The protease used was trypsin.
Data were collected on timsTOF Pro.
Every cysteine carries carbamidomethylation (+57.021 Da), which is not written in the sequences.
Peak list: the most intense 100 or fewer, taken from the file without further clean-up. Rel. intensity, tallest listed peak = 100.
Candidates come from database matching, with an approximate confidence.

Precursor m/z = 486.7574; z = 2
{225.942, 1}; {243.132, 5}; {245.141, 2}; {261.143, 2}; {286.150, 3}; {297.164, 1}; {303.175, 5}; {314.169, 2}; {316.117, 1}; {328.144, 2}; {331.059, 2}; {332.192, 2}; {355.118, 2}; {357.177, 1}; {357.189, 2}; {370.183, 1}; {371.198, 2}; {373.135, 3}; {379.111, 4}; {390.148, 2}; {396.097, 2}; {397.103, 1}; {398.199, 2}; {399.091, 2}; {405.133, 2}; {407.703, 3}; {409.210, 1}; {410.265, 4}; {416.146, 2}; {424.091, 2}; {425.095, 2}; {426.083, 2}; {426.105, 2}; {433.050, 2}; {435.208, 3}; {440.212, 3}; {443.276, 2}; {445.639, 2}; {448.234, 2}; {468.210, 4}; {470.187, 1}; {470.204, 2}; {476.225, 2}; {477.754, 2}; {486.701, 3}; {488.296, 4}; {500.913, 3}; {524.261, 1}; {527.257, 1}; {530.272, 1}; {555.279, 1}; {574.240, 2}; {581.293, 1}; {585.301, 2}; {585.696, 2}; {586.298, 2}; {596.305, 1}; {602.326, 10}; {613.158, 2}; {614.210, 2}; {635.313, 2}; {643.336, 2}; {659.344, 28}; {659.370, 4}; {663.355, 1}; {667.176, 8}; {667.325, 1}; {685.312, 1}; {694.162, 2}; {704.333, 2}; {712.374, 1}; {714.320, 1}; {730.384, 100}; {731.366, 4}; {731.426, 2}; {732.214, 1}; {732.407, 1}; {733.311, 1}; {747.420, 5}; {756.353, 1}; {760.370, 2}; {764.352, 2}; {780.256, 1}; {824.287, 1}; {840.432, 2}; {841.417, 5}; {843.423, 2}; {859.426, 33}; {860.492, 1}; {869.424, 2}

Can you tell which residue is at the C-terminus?
Arginine, written R.

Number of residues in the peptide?
10 amino acid residues.

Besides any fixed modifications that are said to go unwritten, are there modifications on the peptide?
Yes, as follows: deamidation on Q2.

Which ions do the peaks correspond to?
303.175 [y3], 602.326 [y6], 659.344 [y7], 730.384 [y8], 859.426 [y9], 243.132 [b2], 314.169 [b3], 371.198 [b4], 286.150 [y3-NH3], 357.189 [y4-NH3], 585.301 [y6-NH3], 712.374 [y8-H2O], 357.177 [y8-NH3(2+)], 841.417 [y9-H2O], 468.210 [b5-H2O], 581.293 [b6-H2O], 477.754 [parent-H2O(2+)], 373.135 [internal Q[Deamidated]AGD]

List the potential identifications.
LQ[Deamidated]AGDLAGAR, probability 0.99

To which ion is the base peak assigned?
At m/z 730.384: y8, corresponding to the last 8 residues (AGDLAGAR), charge 1+.

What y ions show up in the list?
y3, y6, y7, y8 and y9.

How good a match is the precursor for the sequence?
That is an error of -3.5 ppm, since the calculated m/z is 486.7591.

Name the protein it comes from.
Conserved hypothetical membrane protein (CCNA_01724, A0A0H3C8N5), residues 175 to 184.